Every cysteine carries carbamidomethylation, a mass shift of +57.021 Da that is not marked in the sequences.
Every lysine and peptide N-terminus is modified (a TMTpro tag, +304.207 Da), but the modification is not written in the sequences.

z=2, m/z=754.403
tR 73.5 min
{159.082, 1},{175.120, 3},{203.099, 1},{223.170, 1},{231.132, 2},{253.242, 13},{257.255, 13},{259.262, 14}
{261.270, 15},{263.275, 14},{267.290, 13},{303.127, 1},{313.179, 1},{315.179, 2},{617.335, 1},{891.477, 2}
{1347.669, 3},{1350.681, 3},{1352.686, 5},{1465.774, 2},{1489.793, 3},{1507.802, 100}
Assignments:
y1+ +R: 175.120
y6+: 617.335
b5+: 891.477
p+: 1507.802
Proposed sequence: ENLTELSGGQR, probability 0.60
Measured neutral mass: 1506.791 Da

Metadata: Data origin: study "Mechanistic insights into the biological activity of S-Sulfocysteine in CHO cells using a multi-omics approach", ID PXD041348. Origin (species): Cricetulus griseus. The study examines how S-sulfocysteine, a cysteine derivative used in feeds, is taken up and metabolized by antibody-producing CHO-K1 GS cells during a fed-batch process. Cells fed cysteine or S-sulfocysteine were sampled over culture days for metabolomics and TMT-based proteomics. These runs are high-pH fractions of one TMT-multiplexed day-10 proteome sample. The sample: run type: fraction series; strain: CHO-K1 GS; material: cells; extract: tryptic peptides, high pH reversed-phase fraction; fraction: fraction 1. Protease used: trypsin. The peptides were measured on timsTOF Pro.